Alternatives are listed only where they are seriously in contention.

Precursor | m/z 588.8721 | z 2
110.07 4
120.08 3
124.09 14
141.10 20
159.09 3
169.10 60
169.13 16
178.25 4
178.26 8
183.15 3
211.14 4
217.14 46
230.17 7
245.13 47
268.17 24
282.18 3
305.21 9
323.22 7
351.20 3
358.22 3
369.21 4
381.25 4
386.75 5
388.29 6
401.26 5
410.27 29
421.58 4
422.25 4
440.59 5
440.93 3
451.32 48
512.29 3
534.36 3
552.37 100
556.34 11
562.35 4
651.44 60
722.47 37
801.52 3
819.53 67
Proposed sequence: LMIPAVTK[+304.2071]
Est. probability: 99%
Precursor mass error: +2.0 ppm | Share of listed intensity explained: 84% | Bonds covered: 6 of 7 | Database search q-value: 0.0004 | From protein: Titin (Ttn, A2ASS6) | Position in protein: 65-72 | Observed mass: 1175.730 Da | Residues whose order the peaks leave open: L1-M2
Ion assignments: {"y1": 451.32, "y2": 552.37, "y3": 651.44, "y4": 722.47, "y5": 819.53, "y5 2+": 410.27, "b2": 245.13, "b3": 358.22, "y2-H2O": 534.36, "y5-H2O": 801.52, "y5-H2O 2+": 401.26, "a2": 217.14, "int(PA-CO)": 141.10, "int(PA)": 169.10, "int(IP-CO)": 183.15, "int(IP)": 211.14, "int(PAV)": 268.17, "int(IPA)": 282.18, "int(PAVT)": 369.21, "int(IPAV)": 381.25, "whole tag": 305.21}

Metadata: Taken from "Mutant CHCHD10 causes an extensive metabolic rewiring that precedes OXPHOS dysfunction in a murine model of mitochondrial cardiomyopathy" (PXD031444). Sample source (organism): Mus musculus. Sample details: material: heart. Enzymatic digestion was performed using trypsin. Instrument used: Orbitrap Fusion Lumos. Fragmentation used: HCD.